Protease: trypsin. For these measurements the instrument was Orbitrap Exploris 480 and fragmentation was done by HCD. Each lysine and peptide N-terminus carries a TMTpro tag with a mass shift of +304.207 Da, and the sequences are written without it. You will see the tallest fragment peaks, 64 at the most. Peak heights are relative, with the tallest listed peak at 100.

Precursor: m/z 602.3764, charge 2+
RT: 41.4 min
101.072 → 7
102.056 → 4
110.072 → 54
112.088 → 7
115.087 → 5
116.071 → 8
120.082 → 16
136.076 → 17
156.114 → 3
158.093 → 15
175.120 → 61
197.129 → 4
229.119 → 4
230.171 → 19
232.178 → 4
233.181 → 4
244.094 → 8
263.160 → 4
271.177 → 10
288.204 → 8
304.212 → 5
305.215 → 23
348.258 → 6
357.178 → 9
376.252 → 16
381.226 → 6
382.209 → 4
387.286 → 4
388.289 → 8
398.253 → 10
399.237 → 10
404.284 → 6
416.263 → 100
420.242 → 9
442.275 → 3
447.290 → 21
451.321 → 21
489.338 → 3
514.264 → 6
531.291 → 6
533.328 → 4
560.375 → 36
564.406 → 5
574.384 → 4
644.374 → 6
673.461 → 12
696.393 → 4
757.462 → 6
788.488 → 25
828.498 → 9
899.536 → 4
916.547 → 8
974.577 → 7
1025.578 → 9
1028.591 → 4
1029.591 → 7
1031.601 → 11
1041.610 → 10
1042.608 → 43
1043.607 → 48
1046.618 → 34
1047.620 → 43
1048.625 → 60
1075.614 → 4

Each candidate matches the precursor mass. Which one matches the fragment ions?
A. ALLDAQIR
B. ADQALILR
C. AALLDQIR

Answer: C (AALLDQIR). The matched b and y ions number 8 for A, 5 for B and 13 for C.

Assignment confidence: almost certain, 99%
Matched peaks: 175.120 [y1], 288.204 [y2], 416.263 [y3], 531.291 [y4], 644.374 [y5], 757.462 [y6], 828.498 [y7], 376.252 [b1], 447.290 [b2], 560.375 [b3], 673.461 [b4], 788.488 [b5], 916.547 [b6], 158.093 [y1-NH3], 271.177 [y2-NH3], 398.253 [y3-H2O], 399.237 [y3-NH3], 514.264 [y4-NH3], 348.258 [a1], 357.178 [int. LDQ], 101.072 [immonium Q], 112.088 [immonium R-NH3], 305.215 [whole tag]